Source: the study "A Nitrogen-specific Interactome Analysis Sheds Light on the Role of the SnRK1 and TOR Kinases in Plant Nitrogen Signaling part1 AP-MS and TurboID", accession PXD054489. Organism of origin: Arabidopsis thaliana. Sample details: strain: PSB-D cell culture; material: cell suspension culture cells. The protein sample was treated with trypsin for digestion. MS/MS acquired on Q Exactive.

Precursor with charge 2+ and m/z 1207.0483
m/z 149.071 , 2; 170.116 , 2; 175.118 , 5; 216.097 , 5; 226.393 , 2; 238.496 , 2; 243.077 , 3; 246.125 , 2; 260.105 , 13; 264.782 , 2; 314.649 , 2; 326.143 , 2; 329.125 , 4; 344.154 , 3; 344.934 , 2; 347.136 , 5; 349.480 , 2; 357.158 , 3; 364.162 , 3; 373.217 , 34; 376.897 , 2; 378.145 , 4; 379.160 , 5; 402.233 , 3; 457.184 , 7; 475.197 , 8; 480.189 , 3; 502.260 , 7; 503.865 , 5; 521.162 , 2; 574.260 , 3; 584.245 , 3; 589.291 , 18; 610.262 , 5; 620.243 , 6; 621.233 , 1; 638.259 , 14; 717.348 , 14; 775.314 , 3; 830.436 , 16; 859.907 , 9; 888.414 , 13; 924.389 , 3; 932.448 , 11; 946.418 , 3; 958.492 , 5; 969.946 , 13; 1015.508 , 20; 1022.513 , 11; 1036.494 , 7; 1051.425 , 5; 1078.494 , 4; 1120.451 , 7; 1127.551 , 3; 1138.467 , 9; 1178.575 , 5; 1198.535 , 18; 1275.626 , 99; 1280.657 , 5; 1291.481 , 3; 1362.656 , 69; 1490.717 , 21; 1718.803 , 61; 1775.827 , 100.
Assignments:
175.12	y1 +R
373.22	y3 +PT
502.26	y4 +E
589.29	y5 +S
717.35	y6 +Q
830.44	y7 +L
958.49	y8 +Q
1015.51	y9 +G
1178.58	y10 +Y
1275.63	y11 +P
1362.66	y12 +S
1490.72	y13 +Q
1718.80	y15 +PM
859.91	y15(2+)
1775.83	y16 +G
888.41	y16(2+)
969.95	y17(2+) +Y
260.11	b2 +MQ
347.14	b3 +S
475.20	b4 +Q
638.26	b5 +Y
1051.43	b9
1138.47	b10 +S
243.08	b2-NH3
329.13	b3-H2O
457.18	b4-H2O
620.24	b5-H2O
621.23	b5-NH3
1120.45	b10-H2O
610.26	a5
1198.54	parent-NH3(2+)
216.10	internal QS
326.14	internal QSQ-H2O
344.15	internal QSQ
357.16	internal PMQ
379.16	internal SQY
What it could be:
  MQSQYGPMQSPYGQLQSEPTR (99%)
Chemical formula: C102H157N29O35S2 | Calculated mass: 2412.0838 Da | Precursor mass error: -0.7 ppm | Share of listed intensity explained: 86% | Backbone bonds with an ion: 17 of 20 | Precursor neutral mass: 2412.082 Da | Order taken from the database: M1-Q2, P7-M8, P19-T20